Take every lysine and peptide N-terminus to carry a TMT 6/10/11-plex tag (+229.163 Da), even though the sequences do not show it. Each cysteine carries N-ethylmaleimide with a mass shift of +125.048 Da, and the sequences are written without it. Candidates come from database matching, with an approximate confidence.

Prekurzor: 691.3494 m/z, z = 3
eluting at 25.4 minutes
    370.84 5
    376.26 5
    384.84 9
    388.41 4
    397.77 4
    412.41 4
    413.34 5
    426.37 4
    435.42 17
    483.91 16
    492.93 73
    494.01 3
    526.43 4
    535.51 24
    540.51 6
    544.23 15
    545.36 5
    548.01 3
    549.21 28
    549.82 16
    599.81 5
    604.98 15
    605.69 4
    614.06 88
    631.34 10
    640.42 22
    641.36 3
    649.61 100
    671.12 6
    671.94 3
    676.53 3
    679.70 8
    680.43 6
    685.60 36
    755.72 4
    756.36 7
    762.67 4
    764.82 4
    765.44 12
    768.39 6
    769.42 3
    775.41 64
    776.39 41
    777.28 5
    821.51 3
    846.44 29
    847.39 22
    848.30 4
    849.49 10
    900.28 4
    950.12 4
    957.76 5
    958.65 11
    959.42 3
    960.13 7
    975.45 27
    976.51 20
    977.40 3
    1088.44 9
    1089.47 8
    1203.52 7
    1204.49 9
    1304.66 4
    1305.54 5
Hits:
1. GQESHTDIEAPEGFAVR (0.99)
Chemical formula: C86[13C]4H139N24[15N]O31; Theoretical neutral mass: 2071.0173 Da; Mass error: +4.4 ppm; Intensity explained: 70%; Cleavages seen: 8 of 16; Protein's organism: Mus musculus; Order taken from the database: G1-E3, P11-R17
Ions assigned: {"b5++": 384.84, "b6++": 435.42, "b7++": 492.93, "b3": 544.23, "b3 iso1": 545.36, "y5 or b8++": 549.21, "b9-H2O++": 604.98, "b9++": 614.06, "b4": 631.34, "b10-H2O++": 640.42, "b10++": 649.61, "precursor-H2O+++": 685.60, "y14++": 764.82, "b5": 768.39, "b5 iso1": 769.42, "y7": 775.41, "y7 iso1": 776.39, "y8": 846.44, "y9": 975.45, "y9 iso1": 976.51, "y10": 1088.44, "y11": 1203.52, "y12": 1304.66}

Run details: Taxon: Mus musculus. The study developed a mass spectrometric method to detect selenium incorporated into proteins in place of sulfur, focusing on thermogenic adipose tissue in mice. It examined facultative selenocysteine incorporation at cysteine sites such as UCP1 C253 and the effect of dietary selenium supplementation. Peptides were generated by digestion with trypsin. MS2 spectra: CID, acquired on LTQ Orbitrap Velos. Expect fragment mass errors of up to 0.5 m/z.